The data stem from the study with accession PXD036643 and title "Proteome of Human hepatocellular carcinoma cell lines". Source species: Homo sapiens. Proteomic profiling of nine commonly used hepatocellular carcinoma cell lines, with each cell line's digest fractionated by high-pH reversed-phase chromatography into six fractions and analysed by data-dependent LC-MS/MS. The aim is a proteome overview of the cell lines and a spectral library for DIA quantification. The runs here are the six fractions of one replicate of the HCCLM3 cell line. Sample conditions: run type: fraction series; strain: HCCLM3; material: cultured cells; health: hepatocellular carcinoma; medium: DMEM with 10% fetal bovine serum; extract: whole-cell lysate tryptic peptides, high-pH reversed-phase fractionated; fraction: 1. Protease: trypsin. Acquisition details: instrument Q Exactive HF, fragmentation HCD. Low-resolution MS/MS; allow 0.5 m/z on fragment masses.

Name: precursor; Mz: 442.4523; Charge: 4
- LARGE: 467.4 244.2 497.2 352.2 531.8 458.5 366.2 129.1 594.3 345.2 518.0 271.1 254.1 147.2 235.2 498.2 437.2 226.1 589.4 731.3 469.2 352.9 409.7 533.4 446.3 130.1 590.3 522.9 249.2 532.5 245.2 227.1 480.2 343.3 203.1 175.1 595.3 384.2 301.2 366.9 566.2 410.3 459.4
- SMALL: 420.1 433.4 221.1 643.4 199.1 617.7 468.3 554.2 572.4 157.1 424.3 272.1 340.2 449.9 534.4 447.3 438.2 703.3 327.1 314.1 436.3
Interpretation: NRPEPHSDEN[Deamidated]GSTTPK
Chance of being right: 0.90
Elemental formula: C71H111N23O30
Monoisotopic mass: 1765.7867 Da
Bonds covered: 11 of 15
Source protein: CCAAT/enhancer-binding protein zeta (CEBPZ, Q03701)
Position in protein: 143-158
Species: Homo sapiens
Observed mass: 1765.780 Da
Order taken from the database: N1-R2, P3-E4, S7-E9
What each peak is: 129.1 (y1-H2O) | 147.2 (y1) | 226.1 (y2-H2O) | 244.2 (y2) | 249.2 (b4 2+) | 254.1 (b2-NH3) | 271.1 (b2) | 327.1 (y3-H2O) | 340.2 (a3) | 345.2 (y3) | 366.2 (b6 2+) | 446.3 (y4) | 458.5 (b8-H2O 2+) | 467.4 (b8 2+ or y13 3+) | 480.2 (b4-NH3) | 497.2 (b4) | 498.2 (b4 13C) | 531.8 (b9 2+) | 533.4 (y5) | 534.4 (y5 13C) | 589.4 (b10 2+) | 590.3 (y6) | 594.3 (b5) | 595.3 (b5 13C) | 617.7 (b11 2+) | 731.3 (b6)